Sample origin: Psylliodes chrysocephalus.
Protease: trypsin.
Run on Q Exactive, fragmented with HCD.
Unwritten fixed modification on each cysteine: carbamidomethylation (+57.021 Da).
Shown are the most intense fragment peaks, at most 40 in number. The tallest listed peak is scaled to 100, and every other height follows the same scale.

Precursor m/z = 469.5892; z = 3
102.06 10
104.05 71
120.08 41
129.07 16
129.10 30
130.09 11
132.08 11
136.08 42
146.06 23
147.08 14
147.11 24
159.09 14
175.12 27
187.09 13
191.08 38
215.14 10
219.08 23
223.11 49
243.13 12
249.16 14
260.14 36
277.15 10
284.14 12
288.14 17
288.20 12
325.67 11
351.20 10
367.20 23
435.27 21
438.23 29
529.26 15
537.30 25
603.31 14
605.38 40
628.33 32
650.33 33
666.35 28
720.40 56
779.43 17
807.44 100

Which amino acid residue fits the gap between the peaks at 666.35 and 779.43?
The residue mass of leucine or isoleucine (L/I) is 113.08, which matches the gap of 113.08.

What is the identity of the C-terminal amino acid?
K (lysine).

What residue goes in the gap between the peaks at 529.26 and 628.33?
gap=99.07; residue=valine (V); residue mass=99.07

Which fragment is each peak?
{"immonium E": 102.06, "immonium F": 120.08, "y1-H2O": 129.10, "y1-NH3": 130.09, "y1": 147.11, "y2-NH3": 277.15, "y3": 351.20, "y4": 438.23, "b5": 529.26, "y5": 537.30, "b6": 628.33, "y6": 666.35, "y7": 779.43}

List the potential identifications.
{"KIDDGVLEVSGFK": "99%"}
Probably co-isolated: MSDGLFLR (2+, m/z 469.74): y1 175.12, b2 219.08, y2 288.20, y3 435.27, y5 605.38, y6 720.40, y7 807.44